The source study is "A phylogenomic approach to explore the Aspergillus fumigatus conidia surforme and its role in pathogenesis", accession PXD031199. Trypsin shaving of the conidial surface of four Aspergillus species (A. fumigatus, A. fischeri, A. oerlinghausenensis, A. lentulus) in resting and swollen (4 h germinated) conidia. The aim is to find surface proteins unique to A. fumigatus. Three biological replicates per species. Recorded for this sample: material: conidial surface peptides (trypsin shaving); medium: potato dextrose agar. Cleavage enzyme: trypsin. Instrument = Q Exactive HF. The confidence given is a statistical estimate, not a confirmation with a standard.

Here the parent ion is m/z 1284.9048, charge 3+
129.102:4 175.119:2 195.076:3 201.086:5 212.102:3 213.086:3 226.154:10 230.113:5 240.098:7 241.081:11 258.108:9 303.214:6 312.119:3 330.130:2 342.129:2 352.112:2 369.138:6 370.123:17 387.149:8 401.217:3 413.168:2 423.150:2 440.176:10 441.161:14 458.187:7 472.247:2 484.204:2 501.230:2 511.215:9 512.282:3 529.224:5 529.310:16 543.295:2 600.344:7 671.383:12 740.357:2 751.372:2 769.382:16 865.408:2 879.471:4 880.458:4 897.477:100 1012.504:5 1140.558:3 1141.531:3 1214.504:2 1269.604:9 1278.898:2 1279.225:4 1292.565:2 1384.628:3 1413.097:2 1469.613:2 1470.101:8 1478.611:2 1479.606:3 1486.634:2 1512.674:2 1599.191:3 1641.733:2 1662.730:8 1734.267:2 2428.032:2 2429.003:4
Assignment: QEEAAPKQEQEREQGSEQEEQDEQDPEAAPERK
Chance of being right: 99%
Competing matches: none close
Modified residues: none | Theoretical neutral mass: 3851.6954 Da | Precursor error: -0.7 ppm | Intensity explained: 85% | Cleavages seen: 16 of 32 | Residues the ladder does not order: Q1-E2, P6-R12, E13-E19, P26-E27, P30-E31, R32-K33
What each peak is:
129.102 4 y(1)-18
175.119 2 unknown
195.076 3 unknown
201.086 5 int EA
212.102 3 unknown
213.086 3 int DP
226.154 10 int PK
230.113 5 a(2)
240.098 7 b(2)-18
241.081 11 b(2)-17
258.108 9 b(2)
303.214 6 y(2)
312.119 3 int EEA-18
330.130 2 int EEA
342.129 2 int DPE
352.112 2 unknown
369.138 6 b(3)-18
370.123 17 b(3)-17
387.149 8 b(3)
401.217 3 unknown
413.168 2 int DPEA
423.150 2 unknown
440.176 10 b(4)-18
441.161 14 b(4)-17
458.187 7 b(4)
472.247 2 unknown
484.204 2 unknown
501.230 2 a(5)
511.215 9 b(5)-18
512.282 3 y(4)-17
529.224 5 b(5)
529.310 16 y(4)
543.295 2 unknown
600.344 7 y(5)
671.383 12 y(6)
740.357 2 int PKQEQE
751.372 2 unknown
769.382 16 unknown
865.408 2 b(8)-17
879.471 4 y(8)-18
880.458 4 y(8)-17
897.477 100 y(8)
1012.504 5 y(9)
1140.558 3 y(10)
1141.531 3 unknown
1214.504 2 unknown
1269.604 9 y(11)
1278.898 2 p-18^3
1279.225 4 p-17^3
1292.565 2 b(22)^2
1384.628 3 y(12)
1413.097 2 y(24)-17^2
1469.613 2 b(25)-18^2
1470.101 8 b(25)-17^2
1478.611 2 b(25)^2
1479.606 3 unknown
1486.634 2 unknown
1512.674 2 y(13)
1599.191 3 unknown
1641.733 2 y(14)
1662.730 8 unknown
1734.267 2 unknown
2428.032 2 unknown
2429.003 4 y(21)